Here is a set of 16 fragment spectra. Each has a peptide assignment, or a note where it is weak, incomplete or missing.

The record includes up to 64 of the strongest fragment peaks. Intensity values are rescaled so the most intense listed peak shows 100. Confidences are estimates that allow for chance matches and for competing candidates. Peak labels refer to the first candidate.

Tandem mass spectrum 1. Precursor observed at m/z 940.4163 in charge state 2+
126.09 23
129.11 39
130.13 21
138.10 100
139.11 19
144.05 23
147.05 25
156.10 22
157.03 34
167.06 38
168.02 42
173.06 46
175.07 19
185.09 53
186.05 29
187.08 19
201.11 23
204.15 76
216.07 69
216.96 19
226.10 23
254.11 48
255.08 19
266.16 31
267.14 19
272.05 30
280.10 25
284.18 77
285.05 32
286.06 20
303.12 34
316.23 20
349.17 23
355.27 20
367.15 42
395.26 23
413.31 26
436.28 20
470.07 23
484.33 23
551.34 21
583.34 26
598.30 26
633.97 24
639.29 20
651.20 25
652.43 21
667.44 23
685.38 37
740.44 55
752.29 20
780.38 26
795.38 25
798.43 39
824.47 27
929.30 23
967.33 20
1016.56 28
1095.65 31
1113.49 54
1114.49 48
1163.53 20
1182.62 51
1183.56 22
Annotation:
284.18 → y2
216.07 → b2
740.44 → y14-H3PO4^2+
1113.49 → y10
1182.62 → y11-H3PO4
1114.49 → y10 isotope
798.43 → y7
129.11 → y1-H2O
685.38 → y6
303.12 → b3
266.16 → y2-H2O
1016.56 → y9
780.38 → y7-H2O or y14-H2O^2+
598.30 → y5
583.34 → b6-NH3
413.31 → y3
147.05 → y1
484.33 → y4
395.26 → y3-H2O
1183.56 → y11-H3PO4 isotope
First choice: TNSPSIS[Phospho]PSMLSNAEHK, 95%
Formula: C74H123N22O31PS; Monoisotopic mass: 1878.8183 Da; From protein: Ataxin-2 (Atxn2, O70305); Location: 830-846; Protein's organism: Mus musculus

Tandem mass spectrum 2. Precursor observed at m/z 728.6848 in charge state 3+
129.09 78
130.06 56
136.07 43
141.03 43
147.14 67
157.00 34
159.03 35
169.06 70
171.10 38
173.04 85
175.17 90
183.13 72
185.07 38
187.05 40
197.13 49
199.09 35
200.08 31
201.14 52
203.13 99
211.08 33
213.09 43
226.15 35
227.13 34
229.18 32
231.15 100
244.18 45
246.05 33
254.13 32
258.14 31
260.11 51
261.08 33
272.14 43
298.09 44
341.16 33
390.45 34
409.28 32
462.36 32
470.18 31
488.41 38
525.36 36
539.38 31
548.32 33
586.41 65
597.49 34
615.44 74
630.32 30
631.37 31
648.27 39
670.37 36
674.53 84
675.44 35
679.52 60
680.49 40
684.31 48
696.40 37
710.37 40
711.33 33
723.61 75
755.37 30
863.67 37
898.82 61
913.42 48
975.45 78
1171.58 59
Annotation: no assignments
First choice: not identified

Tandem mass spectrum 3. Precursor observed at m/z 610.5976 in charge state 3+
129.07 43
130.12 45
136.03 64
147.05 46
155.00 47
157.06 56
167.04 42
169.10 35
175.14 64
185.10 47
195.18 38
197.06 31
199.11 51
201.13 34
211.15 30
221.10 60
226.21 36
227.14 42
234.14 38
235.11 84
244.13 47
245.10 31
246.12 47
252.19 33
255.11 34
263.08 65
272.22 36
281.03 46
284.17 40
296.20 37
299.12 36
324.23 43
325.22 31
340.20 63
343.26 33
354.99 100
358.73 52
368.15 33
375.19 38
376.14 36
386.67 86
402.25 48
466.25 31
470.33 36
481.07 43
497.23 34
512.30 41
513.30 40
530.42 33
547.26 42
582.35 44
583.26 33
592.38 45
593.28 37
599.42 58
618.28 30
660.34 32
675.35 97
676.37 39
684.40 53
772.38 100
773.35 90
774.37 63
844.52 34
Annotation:
772.38 → y8
675.35 → y7
386.67 → y8^2+
175.14 → y1
157.06 → a2 or y1-H2O
185.10 → b2
246.12 → y2
547.26 → y5
284.17 → b3
676.37 → y7 isotope
375.19 → y3
618.28 → y6
First choice: SPVFSFS[Phospho]PEPGAGDEAR, 90%; else SPVFS[Phospho]FSPEPGAGDEAR, 5%
Localization is not certain.
Formula: C77H113N20O30P; Monoisotopic mass: 1828.7669 Da; From protein: Serine/threonine-protein kinase BRSK1 (Brsk1, Q5RJI5); Location: 450-466; Protein's organism: Mus musculus

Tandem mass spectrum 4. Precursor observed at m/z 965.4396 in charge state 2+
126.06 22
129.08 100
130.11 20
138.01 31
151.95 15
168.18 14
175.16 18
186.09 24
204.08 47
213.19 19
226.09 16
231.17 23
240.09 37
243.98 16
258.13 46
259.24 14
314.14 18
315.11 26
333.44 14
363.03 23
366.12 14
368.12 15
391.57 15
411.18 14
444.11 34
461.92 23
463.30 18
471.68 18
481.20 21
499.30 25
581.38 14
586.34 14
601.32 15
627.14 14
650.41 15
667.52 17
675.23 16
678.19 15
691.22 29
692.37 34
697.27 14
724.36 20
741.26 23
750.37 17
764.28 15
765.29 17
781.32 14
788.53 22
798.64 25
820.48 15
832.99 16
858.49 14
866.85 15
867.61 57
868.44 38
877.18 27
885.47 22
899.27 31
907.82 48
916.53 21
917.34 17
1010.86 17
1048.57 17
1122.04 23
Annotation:
129.08 → y1-H2O
204.08 → y2
258.13 → b2
240.09 → b2-H2O
692.37 → y6
899.27 → b8-H3PO4
499.30 → b4
186.09 → y2-H2O
481.20 → b4-H2O
667.52 → y12-H3PO4^2+
1048.57 → y9
750.37 → b6-NH3 or b13-H3PO4^2+
820.48 → y7
368.12 → b3-H2O
586.34 → b5
First choice: EQKLST[Phospho]DDLKTEEEGK, 55%; else EQKLS[Phospho]TDDLKTEEEGK, 45%
Localization is not certain.
From protein: Sodium channel regulatory subunit beta-2 (Scn2b, Q56A07); Location: 188-203; Protein's organism: Mus musculus

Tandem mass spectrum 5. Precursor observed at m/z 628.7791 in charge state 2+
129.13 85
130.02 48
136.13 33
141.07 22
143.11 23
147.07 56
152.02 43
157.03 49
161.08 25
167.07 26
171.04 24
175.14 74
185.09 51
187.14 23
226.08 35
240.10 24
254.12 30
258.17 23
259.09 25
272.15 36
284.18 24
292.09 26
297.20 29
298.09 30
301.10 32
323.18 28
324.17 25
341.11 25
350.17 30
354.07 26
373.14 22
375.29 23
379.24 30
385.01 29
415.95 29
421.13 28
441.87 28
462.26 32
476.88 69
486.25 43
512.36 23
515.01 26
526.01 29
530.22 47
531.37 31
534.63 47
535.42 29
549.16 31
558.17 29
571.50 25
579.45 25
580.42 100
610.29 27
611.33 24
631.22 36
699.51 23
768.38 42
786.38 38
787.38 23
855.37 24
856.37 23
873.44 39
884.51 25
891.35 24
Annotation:
175.14 → y1
157.03 → y1-H2O
873.44 → y9-H3PO4
786.38 → y8-H3PO4
462.26 → y4
884.51 → y8
161.08 → a2
171.04 → b2-H2O
258.17 → a3
375.29 → y3
699.51 → y7-H3PO4
787.38 → y8-H3PO4 isotope
373.14 → b4
First choice: TSPSSS[Phospho]PASLSR, 80%; else TSPSSSPAS[Phospho]LSR, 10%; else TSPSS[Phospho]SPASLSR, 5%
Localization is not certain.
From protein: Choline-phosphate cytidylyltransferase A (Pcyt1a, P49586); Location: 342-353; Protein's organism: Mus musculus

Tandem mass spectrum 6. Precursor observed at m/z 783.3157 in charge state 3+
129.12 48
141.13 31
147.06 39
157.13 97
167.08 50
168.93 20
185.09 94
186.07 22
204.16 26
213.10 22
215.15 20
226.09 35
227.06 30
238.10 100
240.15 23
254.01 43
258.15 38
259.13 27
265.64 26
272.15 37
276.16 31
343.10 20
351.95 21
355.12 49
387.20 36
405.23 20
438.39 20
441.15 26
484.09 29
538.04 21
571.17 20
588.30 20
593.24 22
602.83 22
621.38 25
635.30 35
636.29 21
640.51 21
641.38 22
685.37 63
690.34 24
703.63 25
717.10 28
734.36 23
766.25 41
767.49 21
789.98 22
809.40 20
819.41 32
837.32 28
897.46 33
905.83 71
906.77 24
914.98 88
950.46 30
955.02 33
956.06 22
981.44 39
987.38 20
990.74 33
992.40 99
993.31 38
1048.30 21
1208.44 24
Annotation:
992.40 → y8
157.13 → a2
185.09 → b2
914.98 → y15^2+
167.08 → b2-H2O
129.12 → y1-H2O
254.01 → b3-H3PO4
766.25 → y6
147.06 → y1
993.31 → y8 isotope
635.30 → y5
276.16 → y2
950.46 → y16^2+
1208.44 → y10
351.95 → b3
571.17 → b10^2+
405.23 → y3
First choice: SPS[Phospho]PAPQEEHSEPEMTEEEK, 65%; else SPSPAPQEEHS[Phospho]EPEMTEEEK, 20%; else S[Phospho]PSPAPQEEHSEPEMTEEEK, 10%
Localization is not certain.
From protein: Arginine/serine-rich protein PNISR (Pnisr, A2AJT4); Location: 311-330; Protein's organism: Mus musculus

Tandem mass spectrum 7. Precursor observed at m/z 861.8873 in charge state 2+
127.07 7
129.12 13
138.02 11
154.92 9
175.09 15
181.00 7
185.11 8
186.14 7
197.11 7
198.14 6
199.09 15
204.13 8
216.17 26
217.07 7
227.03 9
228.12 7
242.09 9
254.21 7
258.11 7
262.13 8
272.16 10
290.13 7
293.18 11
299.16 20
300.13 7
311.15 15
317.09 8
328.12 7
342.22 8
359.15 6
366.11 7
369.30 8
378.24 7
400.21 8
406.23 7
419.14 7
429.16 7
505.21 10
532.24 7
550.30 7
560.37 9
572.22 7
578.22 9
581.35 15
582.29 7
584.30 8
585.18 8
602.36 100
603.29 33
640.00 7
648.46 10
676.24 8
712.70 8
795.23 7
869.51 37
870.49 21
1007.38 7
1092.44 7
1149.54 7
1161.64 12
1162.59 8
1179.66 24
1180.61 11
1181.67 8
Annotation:
602.36 → y6
869.51 → y9
603.29 → y6 isotope
216.17 → b2
1179.66 → y13-H3PO4
870.49 → y9 isotope
299.16 → b3-H2O
199.09 → b2-NH3
175.09 → y1
1180.61 → y12
505.21 → y5
317.09 → b3
1181.67 → y12 isotope
400.21 → y4-H2O
584.30 → y6-H2O
262.13 → y2
429.16 → b4-NH3
572.22 → a6
First choice: SQTEPGSS[Phospho]PGIPSGVSR, 80%; else SQTEPGS[Phospho]SPGIPSGVSR, 15%
Localization is not certain.
From protein: 3-phosphoinositide-dependent protein kinase 1 (Pdpk1, Q9Z2A0); Location: 31-47; Protein's organism: Mus musculus

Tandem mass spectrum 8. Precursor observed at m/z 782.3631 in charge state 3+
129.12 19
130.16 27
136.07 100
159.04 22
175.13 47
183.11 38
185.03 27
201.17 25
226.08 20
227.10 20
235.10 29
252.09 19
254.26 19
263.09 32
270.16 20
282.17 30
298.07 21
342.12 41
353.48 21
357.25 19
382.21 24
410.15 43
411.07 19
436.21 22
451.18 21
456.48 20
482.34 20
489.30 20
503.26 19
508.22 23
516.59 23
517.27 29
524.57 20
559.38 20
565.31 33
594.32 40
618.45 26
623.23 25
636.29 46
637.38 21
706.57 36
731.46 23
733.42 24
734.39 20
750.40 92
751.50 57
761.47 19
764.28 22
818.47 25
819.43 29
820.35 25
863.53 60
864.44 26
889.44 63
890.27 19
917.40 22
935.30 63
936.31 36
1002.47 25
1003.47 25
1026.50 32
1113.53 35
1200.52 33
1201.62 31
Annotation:
136.07 → immonium Y
750.40 → y6
935.30 → b8
863.53 → y7
751.50 → y6 isotope
175.13 → y1
636.29 → y5
594.32 → b5
936.31 → b8 isotope
1113.53 → y9
1200.52 → y10
565.31 → y4
1026.50 → y8
1201.62 → y10 isotope
864.44 → y7 isotope
382.21 → b3
917.40 → b8-H2O
637.38 → y5 isotope
451.18 → y3 or a4
226.08 → y3^2+
270.16 → y2-H2O
524.57 → b10-H3PO4^2+
First choice: LTS[Phospho]PDPEDPLSSYINANYIR, 75%; else LT[Phospho]SPDPEDPLSSYINANYIR, 20%
Localization is not certain.
From protein: Tyrosine-protein phosphatase non-receptor type 5 (Ptpn5, P54830); Location: 317-336; Protein's organism: Mus musculus

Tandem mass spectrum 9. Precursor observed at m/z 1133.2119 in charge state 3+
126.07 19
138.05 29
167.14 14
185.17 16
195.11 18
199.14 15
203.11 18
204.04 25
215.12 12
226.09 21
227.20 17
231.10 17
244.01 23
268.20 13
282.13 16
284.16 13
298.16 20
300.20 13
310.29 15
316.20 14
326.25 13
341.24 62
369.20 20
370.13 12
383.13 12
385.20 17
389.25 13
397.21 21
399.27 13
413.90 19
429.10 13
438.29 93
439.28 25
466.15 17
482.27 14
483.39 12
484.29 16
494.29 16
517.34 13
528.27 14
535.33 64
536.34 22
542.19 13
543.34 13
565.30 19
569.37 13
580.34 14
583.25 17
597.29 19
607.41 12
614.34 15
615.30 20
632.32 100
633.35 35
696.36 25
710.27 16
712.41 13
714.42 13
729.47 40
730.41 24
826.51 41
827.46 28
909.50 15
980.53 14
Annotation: no assignments
First choice: no confident match

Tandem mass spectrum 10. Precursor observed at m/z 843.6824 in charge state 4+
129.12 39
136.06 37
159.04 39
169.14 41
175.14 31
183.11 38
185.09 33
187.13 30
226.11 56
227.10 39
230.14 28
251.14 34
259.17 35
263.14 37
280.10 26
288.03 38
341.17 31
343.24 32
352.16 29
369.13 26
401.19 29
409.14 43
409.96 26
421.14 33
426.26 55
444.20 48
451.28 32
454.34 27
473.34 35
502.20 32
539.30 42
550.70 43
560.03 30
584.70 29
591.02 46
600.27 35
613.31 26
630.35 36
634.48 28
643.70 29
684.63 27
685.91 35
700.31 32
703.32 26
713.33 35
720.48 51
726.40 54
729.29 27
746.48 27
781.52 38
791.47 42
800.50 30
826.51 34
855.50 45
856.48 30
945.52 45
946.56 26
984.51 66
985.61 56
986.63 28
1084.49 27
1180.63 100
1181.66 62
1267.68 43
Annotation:
1180.63 → y9
984.51 → y7
1181.66 → y9 isotope
226.11 → b2 or y3^2+
726.40 → y5
855.50 → y6
945.52 → b9
1267.68 → y10
136.06 → immonium Y
473.34 → b9^2+
451.28 → y3
175.14 → y1
856.48 → y6 isotope
352.16 → b6^2+
643.70 → b13^2+
230.14 → b4-H2O^2+
634.48 → y10^2+ or b13-H2O^2+
946.56 → b9 isotope
First choice: KPHNKPSGVPGVSLLS[Phospho]PLSESPVEEFQYIR, 60%; else KPHNKPSGVPGVSLLSPLSES[Phospho]PVEEFQYIR, 20%; else KPHNKPSGVPGVSLLSPLS[Phospho]ESPVEEFQYIR, 15%
Localization is not certain.
From protein: GTPase-activating Rap/Ran-GAP domain-like protein 3 (Garnl3, Q3V0G7); Location: 640-669; Protein's organism: Mus musculus

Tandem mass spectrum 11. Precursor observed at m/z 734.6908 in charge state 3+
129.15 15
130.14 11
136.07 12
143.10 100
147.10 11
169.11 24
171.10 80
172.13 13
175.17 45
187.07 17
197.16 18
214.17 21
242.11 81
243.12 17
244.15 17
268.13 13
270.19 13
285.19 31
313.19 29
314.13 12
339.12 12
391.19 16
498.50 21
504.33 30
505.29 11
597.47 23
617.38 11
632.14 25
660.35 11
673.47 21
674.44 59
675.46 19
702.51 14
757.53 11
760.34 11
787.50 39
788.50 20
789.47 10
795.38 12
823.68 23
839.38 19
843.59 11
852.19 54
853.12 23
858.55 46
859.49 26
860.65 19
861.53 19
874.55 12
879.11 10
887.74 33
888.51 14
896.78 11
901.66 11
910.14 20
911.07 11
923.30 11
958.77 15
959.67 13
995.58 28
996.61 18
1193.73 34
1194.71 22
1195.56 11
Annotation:
143.10 → a2
242.11 → b3
171.10 → b2
674.44 → y6
858.55 → y8
175.17 → y1
787.50 → y7
1193.73 → y11
285.19 → a4
504.33 → y4
313.19 → b4
995.58 → y9
859.49 → y8 isotope
632.14 → y12-H3PO4^2+
597.47 → y11^2+
1194.71 → y11 isotope
498.50 → y9^2+ or b7
214.17 → a3
788.50 → y7 isotope
910.14 → y18^2+
675.46 → y6 isotope
996.61 → y9 isotope
391.19 → y3
617.38 → y5
First choice: AVAAAGGGEGTS[Phospho]PTHALGILTDR, 90%; else AVAAAGGGEGT[Phospho]SPTHALGILTDR, 5%
Localization is not certain.
Formula: C89H149N28O35P; Monoisotopic mass: 2201.0478 Da; From protein: Protein phosphatase 1 regulatory subunit 3F (Ppp1r3f, Q9JIG4); Location: 508-530; Protein's organism: Mus musculus

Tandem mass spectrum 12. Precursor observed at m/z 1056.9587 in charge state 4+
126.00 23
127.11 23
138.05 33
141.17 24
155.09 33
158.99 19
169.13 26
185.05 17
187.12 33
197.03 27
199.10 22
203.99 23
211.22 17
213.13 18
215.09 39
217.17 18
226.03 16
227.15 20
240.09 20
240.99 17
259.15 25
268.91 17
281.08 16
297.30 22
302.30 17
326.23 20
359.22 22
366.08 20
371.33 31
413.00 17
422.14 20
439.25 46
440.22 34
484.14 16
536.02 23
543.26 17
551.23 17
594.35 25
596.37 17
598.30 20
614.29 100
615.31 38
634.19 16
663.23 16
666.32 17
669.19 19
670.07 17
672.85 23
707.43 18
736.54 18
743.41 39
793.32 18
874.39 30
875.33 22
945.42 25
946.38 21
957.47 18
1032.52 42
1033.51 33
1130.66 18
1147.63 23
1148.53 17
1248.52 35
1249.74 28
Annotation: no assignments
First choice: unknown

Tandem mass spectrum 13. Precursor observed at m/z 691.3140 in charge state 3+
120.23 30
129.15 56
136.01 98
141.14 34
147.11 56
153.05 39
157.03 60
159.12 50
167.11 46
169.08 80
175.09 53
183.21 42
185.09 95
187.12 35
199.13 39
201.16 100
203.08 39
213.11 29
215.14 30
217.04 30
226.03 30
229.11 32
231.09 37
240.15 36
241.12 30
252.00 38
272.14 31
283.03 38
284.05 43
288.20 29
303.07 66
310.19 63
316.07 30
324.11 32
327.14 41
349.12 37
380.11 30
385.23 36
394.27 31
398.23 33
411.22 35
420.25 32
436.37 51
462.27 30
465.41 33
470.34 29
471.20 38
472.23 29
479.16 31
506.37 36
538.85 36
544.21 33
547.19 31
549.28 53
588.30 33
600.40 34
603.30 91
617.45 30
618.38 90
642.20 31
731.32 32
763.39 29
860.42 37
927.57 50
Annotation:
136.01 → immonium Y
185.09 → b2
157.03 → a2
147.11 → y1
549.28 → y5
436.37 → y4
860.42 → y8
349.12 → y3
120.23 → immonium F
763.39 → y7
First choice: SPYFSASSAFS[Phospho]PTILSSDK, 90%
Formula: C90H135N20O34P; Monoisotopic mass: 2070.9187 Da; From protein: Kinesin-like protein KIF21A (Kif21a, Q9QXL2); Location: 514-532; Protein's organism: Mus musculus

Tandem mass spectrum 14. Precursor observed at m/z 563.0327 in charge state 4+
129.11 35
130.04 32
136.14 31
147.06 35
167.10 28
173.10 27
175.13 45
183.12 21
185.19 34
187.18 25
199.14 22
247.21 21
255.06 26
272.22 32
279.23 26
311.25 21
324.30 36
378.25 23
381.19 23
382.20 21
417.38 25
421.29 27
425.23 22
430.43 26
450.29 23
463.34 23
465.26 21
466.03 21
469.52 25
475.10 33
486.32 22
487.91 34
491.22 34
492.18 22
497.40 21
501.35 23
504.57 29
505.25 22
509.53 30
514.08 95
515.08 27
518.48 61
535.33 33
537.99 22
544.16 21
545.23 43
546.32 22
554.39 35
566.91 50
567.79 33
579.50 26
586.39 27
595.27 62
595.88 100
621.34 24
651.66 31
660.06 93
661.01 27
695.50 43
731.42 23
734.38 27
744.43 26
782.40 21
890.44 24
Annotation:
660.06 → y13^2+
595.27 → y12^2+
518.48 → y10^2+
566.91 → y11^2+
175.13 → y1
695.50 → y14^2+
272.22 → y2
509.53 → b5
734.38 → b14^2+ or b15-H3PO4^2+
421.29 → b4-NH3
501.35 → y5
183.12 → a2
782.40 → y8
First choice: LPNLAS[Phospho]PSAEGPPRPSPGTAPR, 80%; else LPNLASPS[Phospho]AEGPPRPSPGTAPR, 15%
Localization is not certain.
From protein: Target of Myb1 membrane trafficking protein (Tom1, O88746); Location: 457-478; Protein's organism: Mus musculus

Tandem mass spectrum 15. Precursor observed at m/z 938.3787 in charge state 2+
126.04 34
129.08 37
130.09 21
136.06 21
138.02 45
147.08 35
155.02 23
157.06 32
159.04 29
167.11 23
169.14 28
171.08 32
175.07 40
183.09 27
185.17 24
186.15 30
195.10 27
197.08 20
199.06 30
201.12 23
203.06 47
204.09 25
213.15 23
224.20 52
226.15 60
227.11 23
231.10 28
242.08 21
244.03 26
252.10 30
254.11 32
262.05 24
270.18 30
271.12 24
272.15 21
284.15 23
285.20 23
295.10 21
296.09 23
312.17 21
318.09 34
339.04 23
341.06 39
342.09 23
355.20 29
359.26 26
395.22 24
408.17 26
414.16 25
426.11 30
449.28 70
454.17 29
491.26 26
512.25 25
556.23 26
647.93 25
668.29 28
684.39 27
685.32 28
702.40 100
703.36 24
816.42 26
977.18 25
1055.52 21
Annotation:
702.40 → y7
449.28 → y4
203.06 → b2
175.07 → a2
129.08 → y1-H2O
147.08 → y1
318.09 → y3
685.32 → y7-NH3
684.39 → y7-H2O
816.42 → y8
703.36 → y7 isotope
262.05 → a3
First choice: SDSSLET[Phospho]MENPGVMGNK, 75%; else SDSS[Phospho]LETMENPGVMGNK, 10%; else something unlisted, 15%
Localization is not certain.
From protein: Phosphatidylinositide phosphatase SAC2 (Inpp5f, Q8CDA1); Location: 827-843; Protein's organism: Mus musculus

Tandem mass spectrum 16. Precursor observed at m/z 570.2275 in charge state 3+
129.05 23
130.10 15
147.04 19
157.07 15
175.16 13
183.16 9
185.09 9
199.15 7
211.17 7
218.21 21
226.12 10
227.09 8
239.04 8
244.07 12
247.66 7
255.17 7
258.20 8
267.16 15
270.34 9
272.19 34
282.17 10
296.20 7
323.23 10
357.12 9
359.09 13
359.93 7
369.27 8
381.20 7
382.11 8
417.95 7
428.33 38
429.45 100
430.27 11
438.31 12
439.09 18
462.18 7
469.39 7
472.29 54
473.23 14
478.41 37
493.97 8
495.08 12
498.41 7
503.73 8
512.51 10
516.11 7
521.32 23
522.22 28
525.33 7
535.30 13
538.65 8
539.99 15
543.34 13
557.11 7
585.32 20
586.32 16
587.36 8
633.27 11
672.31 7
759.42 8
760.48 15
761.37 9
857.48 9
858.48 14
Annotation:
472.29 → y9-H3PO4^2+
428.33 → y4
272.19 → y5^2+
522.22 → b5-H2O
521.32 → y9^2+
218.21 → y2
585.32 → y10^2+
147.04 → y1
439.09 → b4
267.16 → b2
543.34 → y5
382.11 → b3
759.42 → y7
369.27 → b7-H3PO4^2+
239.04 → a2
672.31 → y6
525.33 → y5-H2O
First choice: HEDGTQS[Phospho]DSEDPLAK, 90%
Formula: C65H102N19O33P; Monoisotopic mass: 1707.6625 Da; From protein: Centrosomal protein of 170 kDa protein B (Cep170b, Q80U49); Location: 354-368; Protein's organism: Mus musculus

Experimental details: Sample organism: Mus musculus. The instrument was Orbitrap Fusion Lumos. Fragments were measured at unit resolution, so match them within 0.5 m/z.